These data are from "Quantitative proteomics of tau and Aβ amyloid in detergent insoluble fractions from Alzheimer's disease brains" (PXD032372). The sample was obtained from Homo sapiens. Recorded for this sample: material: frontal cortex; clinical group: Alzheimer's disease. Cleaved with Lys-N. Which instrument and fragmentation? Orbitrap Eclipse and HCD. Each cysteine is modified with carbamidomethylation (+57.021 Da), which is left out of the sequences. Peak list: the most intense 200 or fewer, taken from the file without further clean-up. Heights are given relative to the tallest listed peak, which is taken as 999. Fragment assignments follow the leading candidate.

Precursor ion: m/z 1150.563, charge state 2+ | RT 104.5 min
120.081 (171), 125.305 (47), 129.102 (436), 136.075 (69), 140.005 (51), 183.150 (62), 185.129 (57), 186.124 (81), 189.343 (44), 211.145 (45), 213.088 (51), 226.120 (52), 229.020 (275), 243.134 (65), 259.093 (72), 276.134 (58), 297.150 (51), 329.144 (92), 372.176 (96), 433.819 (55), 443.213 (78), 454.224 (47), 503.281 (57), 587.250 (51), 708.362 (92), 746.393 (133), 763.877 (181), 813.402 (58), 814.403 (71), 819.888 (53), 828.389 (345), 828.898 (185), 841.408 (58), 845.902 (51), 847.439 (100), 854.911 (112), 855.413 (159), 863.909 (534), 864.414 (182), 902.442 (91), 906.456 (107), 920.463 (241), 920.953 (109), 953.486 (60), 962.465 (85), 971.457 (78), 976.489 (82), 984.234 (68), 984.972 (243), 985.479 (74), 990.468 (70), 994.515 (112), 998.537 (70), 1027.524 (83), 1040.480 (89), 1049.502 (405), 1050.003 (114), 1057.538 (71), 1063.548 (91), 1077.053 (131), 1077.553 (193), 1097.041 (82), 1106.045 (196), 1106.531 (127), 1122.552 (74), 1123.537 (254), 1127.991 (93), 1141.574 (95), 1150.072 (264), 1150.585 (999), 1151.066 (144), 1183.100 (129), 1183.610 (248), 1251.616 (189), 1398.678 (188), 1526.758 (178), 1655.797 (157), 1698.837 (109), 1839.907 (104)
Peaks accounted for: 902.442 = y8; 1049.502 = y9 +F; 746.393 = b6; 847.439 = b7 +T; 994.515 = b8 +F; 1123.537 = b9 +E; 1251.616 = b10 +Q; 1398.678 = b11 +F; 1526.758 = b12 +Q; 763.877 = b12++; 1655.797 = b13 +E; 828.389 = b13++; 863.909 = b14++ +A; 1839.907 = b15 +L; 920.463 = b15++; 984.972 = b16++ +E; 1106.045 = b18++ +EL; 185.129 = y2-H2O; 443.213 = y4-H2O; 976.489 = b8-H2O; 1106.531 = b9-NH3; 819.888 = b13-NH3++; 854.911 = b14-H2O++; 855.413 = b14-NH3++; 1040.480 = b17-H2O++; 1097.041 = b18-H2O++; 1141.574 = precursor-H2O++; 243.134 = int LE; 259.093 = int EE; 276.134 = int QF; 329.144 = int QEA; 372.176 = int LEE; 120.081 = immonium F; 828.898 = b13++ M+1; 864.414 = b14++ M+1; 985.479 = b16++ M+1
Best hit: KSCRTITFEQFQEALEELA
Confidence in the match: 99%
Mods: only the fixed ones
Explained intensity: 52%
Backbone bonds with an ion: 12 of 18
Measured neutral mass: 2299.111 Da
Order not shown by the fragments: K1-I6, E17-L18